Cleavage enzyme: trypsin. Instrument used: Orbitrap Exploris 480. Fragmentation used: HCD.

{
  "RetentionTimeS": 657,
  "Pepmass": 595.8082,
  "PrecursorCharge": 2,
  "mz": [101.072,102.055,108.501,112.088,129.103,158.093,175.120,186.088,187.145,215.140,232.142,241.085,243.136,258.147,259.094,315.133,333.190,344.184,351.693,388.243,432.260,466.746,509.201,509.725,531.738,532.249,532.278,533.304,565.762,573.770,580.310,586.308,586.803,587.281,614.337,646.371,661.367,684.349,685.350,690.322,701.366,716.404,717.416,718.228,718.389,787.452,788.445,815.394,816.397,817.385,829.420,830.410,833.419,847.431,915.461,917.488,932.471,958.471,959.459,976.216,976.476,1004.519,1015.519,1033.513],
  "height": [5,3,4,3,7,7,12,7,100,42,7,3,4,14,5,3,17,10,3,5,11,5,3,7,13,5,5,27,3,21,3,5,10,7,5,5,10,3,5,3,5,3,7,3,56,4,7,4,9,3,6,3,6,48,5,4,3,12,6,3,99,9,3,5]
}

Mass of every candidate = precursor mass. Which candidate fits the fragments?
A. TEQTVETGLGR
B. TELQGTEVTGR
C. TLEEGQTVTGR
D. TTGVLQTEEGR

The answer is TLEEGQTVTGR, option C. Matching b and y ions: 3 for A, 7 for B, 11 for C and 4 for D.

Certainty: 99%
Identified fragments:
| m/z | ion |
|---|---|
| 187.145 | a2+ |
| 976.476 | y9+ |
| 718.389 | y7+ |
| 847.431 | y8+ |
| 215.140 | b2+ |
| 533.304 | y5+ |
| 333.190 | y3+ |
| 258.147 | int. VTG |
| 958.471 | y9-H2O+ |
| 175.120 | y1+ |
| 432.260 | y4+ |
| 586.803 | precursor-H2O++ |
| 661.367 | y6+ |
| 344.184 | b3+ |
| 186.088 | int. GQ |
| 158.093 | y1-NH3+ |
| 232.142 | y2+ |
| 829.420 | y8-H2O+ |
| 701.366 | y7-NH3+ |
| 259.094 | int. EE |
| 101.072 | imm(Q) |
| 243.136 | int. LE |
| 241.085 | int. EE-H2O |
| 830.410 | y8-NH3+ |
| 102.055 | imm(E) |
| 112.088 | imm(R-NH3) |
| 315.133 | int. EGQ |